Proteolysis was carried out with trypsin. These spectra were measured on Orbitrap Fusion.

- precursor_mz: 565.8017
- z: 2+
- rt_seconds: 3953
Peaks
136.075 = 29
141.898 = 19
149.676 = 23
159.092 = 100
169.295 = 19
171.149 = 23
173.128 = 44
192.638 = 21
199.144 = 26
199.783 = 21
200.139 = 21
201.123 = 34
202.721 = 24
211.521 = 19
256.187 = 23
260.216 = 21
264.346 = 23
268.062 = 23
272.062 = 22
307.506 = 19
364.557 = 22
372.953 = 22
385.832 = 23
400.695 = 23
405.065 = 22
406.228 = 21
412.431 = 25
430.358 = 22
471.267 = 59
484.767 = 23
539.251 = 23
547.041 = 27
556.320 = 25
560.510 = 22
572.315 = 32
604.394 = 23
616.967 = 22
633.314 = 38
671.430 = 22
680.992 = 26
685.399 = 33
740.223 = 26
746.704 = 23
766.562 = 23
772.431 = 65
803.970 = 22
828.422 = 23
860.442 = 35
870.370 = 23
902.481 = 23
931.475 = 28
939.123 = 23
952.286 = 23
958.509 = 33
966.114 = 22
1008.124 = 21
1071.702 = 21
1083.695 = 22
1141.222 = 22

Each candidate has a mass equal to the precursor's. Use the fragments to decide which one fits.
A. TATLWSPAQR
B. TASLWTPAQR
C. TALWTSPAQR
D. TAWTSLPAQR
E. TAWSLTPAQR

E fits best.

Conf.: secure, 99%
Ion assignments: 159.092 imm(W), 471.267 y4, 572.315 y5, 685.399 y6, 772.431 y7, 828.422 b8, 958.509 y8